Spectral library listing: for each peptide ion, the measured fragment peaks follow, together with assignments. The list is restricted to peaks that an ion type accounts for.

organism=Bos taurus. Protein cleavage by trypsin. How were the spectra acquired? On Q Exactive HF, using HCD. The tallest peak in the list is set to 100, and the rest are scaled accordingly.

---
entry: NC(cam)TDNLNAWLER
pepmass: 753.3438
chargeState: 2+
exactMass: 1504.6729
mz_values: [788.402,1231.604,175.119,304.161,1130.553,275.081,1015.526,674.363,603.325,901.489,417.244,159.091,1113.538,158.092,247.088,258.057,771.384]
intensity_values: [100,98,91,82,67,66,58,49,42,39,37,34,16,13,13,13,11]
annotation: ["y6","y10","y1","y2","y9","b2","y8","y5","y4","y7","y3","immonium W","y9-NH3","y1-NH3","a2","b2-NH3","y6-NH3"]
Reliability: 0.99

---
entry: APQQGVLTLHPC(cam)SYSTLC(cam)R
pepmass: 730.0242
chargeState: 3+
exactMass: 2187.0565
mz_values: [1143.487,175.118,110.071,572.246,882.433,1280.533,169.098,946.457,371.229,937.951,886.408,141.102,636.313,747.856]
intensity_values: [100,40,38,24,23,23,20,20,18,18,17,17,14,13]
annotation: ["y9","y1","immonium H","y9(2+)","y15(2+)","y10","b2","y16(2+)","internal GVLT","y16-NH3(2+)","y7","a2","y5","y12(2+)"]
Reliability: 0.99

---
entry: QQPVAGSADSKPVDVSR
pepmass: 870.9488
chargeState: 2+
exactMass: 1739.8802
mz_values: [742.884,1484.766,1288.651,1217.606,672.365,861.944,887.490,257.124,169.133,240.097,239.113,361.219,854.401,175.117,644.823,1002.512,436.216,337.145,1073.546,800.455,197.128,1160.591,798.406,268.166,507.257,734.382,609.810,609.302,262.151,129.065]
intensity_values: [100,93,69,64,54,48,44,42,36,35,34,27,25,22,20,20,20,17,15,15,14,13,13,11,11,9,8,7,7,7]
annotation: ["y15(2+)","y15","y13","y12","y6","precursor-H2O(2+)","y8","b2","internal PV-CO","b2-NH3","b2-H2O","y3","b9","y1","y13(2+)","y9","b4-NH3","b3-NH3","y10","y7","internal PV","y11","y16-NH3(2+)","internal PVA","b5-NH3","y15-NH3(2+)","y12(2+) isotope","y12(2+)","y2","internal AG"]
Reliability: 0.99

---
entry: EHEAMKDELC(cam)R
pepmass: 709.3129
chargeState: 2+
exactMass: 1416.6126
mz_values: [1151.512,1022.471,267.108,700.304,249.098,692.297,951.433,820.392,396.151,644.788,175.119,577.275,378.140,449.175,110.071,467.184,448.231,576.261,239.114,1133.514,567.259,598.227,1134.499,318.119,158.092,823.332,335.148,580.212,1005.453,559.265]
intensity_values: [100,96,94,91,68,61,57,52,50,47,44,43,36,33,21,19,17,16,15,10,10,9,8,7,6,6,5,5,5,4]
annotation: ["y9","y8","b2","precursor-H2O(2+)","b2-H2O","y5","y7","y6","b3","y10(2+)","y1","y4","b3-H2O","b4-H2O","immonium H","b4","y3","y9(2+)","a2","y9-H2O","y9-H2O(2+)","b5","y9-NH3","y2-NH3","y1-NH3","b7-H2O","y2","b5-H2O","y8-NH3","y4-H2O"]
Reliability: 0.99